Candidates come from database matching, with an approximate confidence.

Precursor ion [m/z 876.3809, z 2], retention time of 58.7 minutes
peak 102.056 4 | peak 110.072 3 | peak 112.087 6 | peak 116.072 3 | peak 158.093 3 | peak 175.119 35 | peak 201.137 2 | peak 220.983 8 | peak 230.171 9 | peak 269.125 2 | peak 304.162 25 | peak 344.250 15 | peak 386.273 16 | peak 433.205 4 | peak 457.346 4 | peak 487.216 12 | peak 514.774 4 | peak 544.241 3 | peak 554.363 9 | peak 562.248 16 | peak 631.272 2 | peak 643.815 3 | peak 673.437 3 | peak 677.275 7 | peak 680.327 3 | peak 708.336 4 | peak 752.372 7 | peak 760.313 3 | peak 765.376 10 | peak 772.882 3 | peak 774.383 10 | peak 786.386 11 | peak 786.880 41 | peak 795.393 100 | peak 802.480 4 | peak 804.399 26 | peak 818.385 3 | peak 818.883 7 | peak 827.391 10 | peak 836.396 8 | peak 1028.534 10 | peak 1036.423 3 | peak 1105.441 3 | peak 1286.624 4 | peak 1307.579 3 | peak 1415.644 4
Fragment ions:
y1	175.119
y2	304.162
y3	433.205
y4	562.248
y5	677.275
b1	386.273
y1-NH3	158.093
y4-H2O	544.241
y6-CH4SO	760.313
y8-CH4SO	1036.423
b3-H3PO4	554.363
a2	457.346
prec-H3PO4++	827.391
immonium E	102.056
immonium R-NH3	112.087
intact tag	230.171
Best hit: (+229.16)-RVS(+79.97)FEM(+15.99)DEEER
Match probability: 99%
Lower-ranked matches: none
Theoretical neutral mass: 1750.7436 Da | Precursor error: +2.1 ppm | Matched intensity: 33% | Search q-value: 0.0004 | Species: Mus musculus | Order taken from the database: V2-M6

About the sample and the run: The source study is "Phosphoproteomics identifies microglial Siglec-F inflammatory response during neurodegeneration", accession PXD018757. Sample: Mus musculus. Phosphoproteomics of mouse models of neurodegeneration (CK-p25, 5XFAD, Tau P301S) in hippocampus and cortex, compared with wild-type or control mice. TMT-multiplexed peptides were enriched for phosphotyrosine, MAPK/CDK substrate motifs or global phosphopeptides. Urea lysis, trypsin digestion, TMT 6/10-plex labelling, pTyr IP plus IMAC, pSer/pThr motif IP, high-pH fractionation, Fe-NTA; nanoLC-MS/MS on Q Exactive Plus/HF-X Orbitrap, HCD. Recorded for this sample: method: TMT labelled, phosphopeptide enrichment, LC-MS/MS. Enzyme used for proteolysis: trypsin. Fragmentation = HCD.